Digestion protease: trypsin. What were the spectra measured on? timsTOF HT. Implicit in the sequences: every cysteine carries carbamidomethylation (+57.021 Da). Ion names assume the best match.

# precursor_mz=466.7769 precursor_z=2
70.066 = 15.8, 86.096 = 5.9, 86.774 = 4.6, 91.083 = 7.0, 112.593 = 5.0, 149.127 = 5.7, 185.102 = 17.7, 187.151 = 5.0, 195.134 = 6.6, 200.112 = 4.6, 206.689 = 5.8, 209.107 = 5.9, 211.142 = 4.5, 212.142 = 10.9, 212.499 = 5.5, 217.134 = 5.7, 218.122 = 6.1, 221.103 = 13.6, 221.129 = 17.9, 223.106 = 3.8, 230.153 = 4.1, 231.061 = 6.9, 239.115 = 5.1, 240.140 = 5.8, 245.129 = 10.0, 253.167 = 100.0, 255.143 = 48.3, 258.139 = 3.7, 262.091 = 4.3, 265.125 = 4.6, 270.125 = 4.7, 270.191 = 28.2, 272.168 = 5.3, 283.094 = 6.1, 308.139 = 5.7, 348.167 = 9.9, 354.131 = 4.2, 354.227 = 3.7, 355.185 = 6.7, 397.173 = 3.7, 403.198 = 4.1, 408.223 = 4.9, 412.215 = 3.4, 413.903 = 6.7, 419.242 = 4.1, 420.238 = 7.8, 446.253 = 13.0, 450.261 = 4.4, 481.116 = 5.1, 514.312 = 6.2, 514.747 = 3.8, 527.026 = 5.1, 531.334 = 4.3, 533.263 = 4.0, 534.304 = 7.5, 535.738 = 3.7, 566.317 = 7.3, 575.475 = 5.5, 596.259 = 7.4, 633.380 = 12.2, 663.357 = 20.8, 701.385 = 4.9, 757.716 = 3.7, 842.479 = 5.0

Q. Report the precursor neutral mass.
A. Taking the proton mass 1.00728 off the m/z and then multiplying by 2 gives 931.539 Da.

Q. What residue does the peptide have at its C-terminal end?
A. R (arginine).

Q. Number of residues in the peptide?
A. 7 residues.

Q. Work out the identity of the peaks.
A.
imm(P) 70.07
imm(L/I) 86.10
internal-PF-CO 217.13
internal-PF 245.13
b2-NH3 253.17
y2-NH3 255.14
b2 270.19
y2 272.17
y3 419.24
b4 514.31
y4 566.32
y5 663.36

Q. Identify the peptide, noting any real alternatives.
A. IRPFFPR (90%)